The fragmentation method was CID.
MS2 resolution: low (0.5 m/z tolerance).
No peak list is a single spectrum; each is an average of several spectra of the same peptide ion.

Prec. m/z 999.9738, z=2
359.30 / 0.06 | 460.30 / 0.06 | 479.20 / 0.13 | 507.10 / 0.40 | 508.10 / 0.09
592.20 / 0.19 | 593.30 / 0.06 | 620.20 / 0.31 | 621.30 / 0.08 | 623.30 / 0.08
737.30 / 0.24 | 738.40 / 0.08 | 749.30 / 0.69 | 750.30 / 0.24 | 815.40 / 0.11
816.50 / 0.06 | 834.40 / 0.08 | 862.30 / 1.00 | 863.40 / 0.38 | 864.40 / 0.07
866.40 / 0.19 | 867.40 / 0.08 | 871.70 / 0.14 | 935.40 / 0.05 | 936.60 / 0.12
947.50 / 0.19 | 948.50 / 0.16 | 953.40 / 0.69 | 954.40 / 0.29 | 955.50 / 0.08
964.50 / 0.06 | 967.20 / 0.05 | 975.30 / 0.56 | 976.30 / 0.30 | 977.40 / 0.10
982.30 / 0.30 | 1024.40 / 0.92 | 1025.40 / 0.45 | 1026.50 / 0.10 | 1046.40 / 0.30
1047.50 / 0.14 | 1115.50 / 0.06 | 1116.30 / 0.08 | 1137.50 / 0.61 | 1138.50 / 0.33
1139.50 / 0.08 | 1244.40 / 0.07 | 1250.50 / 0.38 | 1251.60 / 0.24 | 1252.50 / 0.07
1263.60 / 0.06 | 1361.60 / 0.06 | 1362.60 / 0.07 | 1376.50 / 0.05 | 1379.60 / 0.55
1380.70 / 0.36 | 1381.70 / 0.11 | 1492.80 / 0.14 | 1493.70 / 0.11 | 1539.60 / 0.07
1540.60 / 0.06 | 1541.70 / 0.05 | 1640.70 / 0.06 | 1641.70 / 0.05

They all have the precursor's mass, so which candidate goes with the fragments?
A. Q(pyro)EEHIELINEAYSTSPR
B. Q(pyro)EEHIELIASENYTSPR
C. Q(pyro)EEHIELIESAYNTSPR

Option B: Q(pyro)EEHIELIASENYTSPR. Tally of matched b and y ions: 16 for A, 22 for B and 17 for C.

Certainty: 0.99
Peak labels: 359.30 -> y3, 460.30 -> y4, 623.30 -> y5, 737.30 -> y6, 866.40 -> y7, 953.40 -> y8, 1024.40 -> y9, 1137.50 -> y10, 1250.50 -> y11, 1379.60 -> y12, 1492.80 -> y13, 815.40 -> y14^2+, 507.10 -> b4, 620.20 -> b5, 749.30 -> b6, 862.30 -> b7, 975.30 -> b8, 1046.40 -> b9, 1376.50 -> b12, 1539.60 -> b13, 1640.70 -> b14, 935.40 -> y8-H2O, 1361.60 -> y12-H2O, 1362.60 -> y12-NH3, 1115.50 -> b10-H2O, 1244.40 -> b11-H2O, 592.20 -> a5, 834.40 -> a7, 947.50 -> a8, 479.20 -> a4 or b8-H2O^2+, 508.10 -> b4 iso1, 621.30 -> b5 iso1, 738.40 -> y6 iso1, 750.30 -> b6 iso1, 863.40 -> b7 iso1, 867.40 -> y7 iso1, 954.40 -> y8 iso1, 976.30 -> b8 iso1, 1025.40 -> y9 iso1, 1047.50 -> b9 iso1, 1138.50 -> y10 iso1, 1251.60 -> y11 iso1, 1380.70 -> y12 iso1, 1493.70 -> y13 iso1, 1540.60 -> b13 iso1, 1641.70 -> b14 iso1